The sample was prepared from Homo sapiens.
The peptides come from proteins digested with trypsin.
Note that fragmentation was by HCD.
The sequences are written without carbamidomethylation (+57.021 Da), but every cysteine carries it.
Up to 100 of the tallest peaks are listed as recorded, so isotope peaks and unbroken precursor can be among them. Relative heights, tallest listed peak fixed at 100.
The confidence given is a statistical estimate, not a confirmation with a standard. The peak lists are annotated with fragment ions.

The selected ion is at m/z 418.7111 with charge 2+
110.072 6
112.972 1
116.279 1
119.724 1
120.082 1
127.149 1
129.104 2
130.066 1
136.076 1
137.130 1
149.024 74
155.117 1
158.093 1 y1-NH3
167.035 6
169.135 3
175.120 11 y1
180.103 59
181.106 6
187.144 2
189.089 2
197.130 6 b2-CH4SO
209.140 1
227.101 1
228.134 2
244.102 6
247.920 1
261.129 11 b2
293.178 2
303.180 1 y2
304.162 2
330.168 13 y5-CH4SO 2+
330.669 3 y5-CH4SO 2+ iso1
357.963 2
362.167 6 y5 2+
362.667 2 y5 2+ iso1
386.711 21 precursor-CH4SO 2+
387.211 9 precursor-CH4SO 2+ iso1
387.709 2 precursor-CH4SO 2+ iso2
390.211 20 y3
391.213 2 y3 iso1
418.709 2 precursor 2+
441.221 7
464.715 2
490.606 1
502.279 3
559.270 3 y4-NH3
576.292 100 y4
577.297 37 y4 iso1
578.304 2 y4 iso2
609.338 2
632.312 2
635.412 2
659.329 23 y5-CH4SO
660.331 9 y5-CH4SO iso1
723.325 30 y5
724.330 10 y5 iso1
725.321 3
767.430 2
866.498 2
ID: IM[Oxidation]WSQR
Probability correct: 80%
Alternative assignments: LM[Oxidation]WSQR (prob. 20%)
The I/L forms fit the peaks equally well.
Observed mass: 835.408 Da